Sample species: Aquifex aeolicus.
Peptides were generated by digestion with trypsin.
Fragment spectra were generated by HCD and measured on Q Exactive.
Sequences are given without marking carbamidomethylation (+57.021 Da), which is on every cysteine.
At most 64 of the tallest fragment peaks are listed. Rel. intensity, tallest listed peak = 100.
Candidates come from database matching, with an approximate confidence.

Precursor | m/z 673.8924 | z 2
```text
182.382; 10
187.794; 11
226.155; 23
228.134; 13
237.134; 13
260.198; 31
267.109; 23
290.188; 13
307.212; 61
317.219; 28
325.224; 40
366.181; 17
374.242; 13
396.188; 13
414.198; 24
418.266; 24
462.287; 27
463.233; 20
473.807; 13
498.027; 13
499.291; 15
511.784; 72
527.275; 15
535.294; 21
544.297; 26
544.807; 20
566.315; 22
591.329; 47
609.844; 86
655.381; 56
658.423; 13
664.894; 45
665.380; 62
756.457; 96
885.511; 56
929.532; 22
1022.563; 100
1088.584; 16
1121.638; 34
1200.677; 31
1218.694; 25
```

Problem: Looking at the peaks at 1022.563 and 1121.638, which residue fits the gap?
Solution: A gap of 99.075 fits valine (V), residue mass 99.068.

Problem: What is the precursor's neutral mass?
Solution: 1345.770 Da = 2 × (m/z − 1.00728).

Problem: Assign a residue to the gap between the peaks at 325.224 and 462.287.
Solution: Measured gap 137.063 versus residue mass 137.059: a match to histidine (H).

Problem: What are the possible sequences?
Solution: KPVHEPLQTGIK, probability 0.99

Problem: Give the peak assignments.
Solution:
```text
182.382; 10 [?]
187.794; 11 [?]
226.155; 23 [b(2)]
228.134; 13 [?]
237.134; 13 [int(VH)]
260.198; 31 [y(2)]
267.109; 23 [int(HE)]
290.188; 13 [?]
307.212; 61 [b(3)-H2O]
317.219; 28 [y(3)]
325.224; 40 [b(3)]
366.181; 17 [int(VHE)]
374.242; 13 [?]
396.188; 13 [?]
414.198; 24 [?]
418.266; 24 [y(4)]
462.287; 27 [b(4)]
463.233; 20 [int(PVHE)]
473.807; 13 [?]
498.027; 13 [?]
499.291; 15 [?]
511.784; 72 [y(9)²⁺]
527.275; 15 [?]
535.294; 21 [b(10)-H2O²⁺]
544.297; 26 [b(10)²⁺]
544.807; 20 [?]
566.315; 22 [?]
591.329; 47 [b(5)]
609.844; 86 [y(11)²⁺]
655.381; 56 [?]
658.423; 13 [?]
664.894; 45 [prec-H2O²⁺]
665.380; 62 [prec-NH3²⁺]
756.457; 96 [y(7)]
885.511; 56 [y(8)]
929.532; 22 [b(8)]
1022.563; 100 [y(9)]
1088.584; 16 [?]
1121.638; 34 [y(10)]
1200.677; 31 [b(11)]
1218.694; 25 [y(11)]
```

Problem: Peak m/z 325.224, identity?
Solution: Assignment for m/z 325.224: b(3), i.e. the first 3 residues (KPV), charge 1+.

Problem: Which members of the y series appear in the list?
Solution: y2, y3, y4, y7, y8, y9, y10 and y11.

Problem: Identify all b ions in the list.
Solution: b2, b3, b4, b5, b8, b10 and b11.